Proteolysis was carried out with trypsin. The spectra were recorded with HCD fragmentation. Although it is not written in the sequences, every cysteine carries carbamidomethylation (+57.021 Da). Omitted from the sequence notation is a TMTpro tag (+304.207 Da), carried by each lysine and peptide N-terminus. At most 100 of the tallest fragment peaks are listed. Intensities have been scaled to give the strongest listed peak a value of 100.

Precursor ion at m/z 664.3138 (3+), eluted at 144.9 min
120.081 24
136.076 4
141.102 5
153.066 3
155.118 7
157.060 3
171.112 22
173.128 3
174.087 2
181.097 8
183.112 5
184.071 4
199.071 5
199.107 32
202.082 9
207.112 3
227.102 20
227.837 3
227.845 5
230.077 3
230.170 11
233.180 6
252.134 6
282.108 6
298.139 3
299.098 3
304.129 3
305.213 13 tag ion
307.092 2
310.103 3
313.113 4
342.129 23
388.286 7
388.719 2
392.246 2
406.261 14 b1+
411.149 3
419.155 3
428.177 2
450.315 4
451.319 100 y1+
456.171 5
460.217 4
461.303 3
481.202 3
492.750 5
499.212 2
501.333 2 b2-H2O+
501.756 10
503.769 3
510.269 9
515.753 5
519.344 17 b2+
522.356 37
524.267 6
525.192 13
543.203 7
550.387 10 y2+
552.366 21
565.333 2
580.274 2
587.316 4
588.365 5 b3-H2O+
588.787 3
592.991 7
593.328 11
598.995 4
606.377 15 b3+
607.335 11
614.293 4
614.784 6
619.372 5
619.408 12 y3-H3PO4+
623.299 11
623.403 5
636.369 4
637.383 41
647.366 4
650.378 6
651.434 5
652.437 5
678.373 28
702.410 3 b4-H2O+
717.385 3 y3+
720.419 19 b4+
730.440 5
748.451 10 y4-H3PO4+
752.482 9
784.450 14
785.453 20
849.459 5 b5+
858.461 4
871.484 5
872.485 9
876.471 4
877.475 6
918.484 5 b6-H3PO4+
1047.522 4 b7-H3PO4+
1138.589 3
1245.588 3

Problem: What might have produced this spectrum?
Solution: TLSNES(ph)EES(ph)VK
Chance of being right: 99%
Likely also present: STGGAPTFNVTVTK [z=3] - 552.366 = y2+, 607.335 = b4+, 651.434 = y3+, 678.373 = b5+, 752.482 = y4+, 876.471 = b7+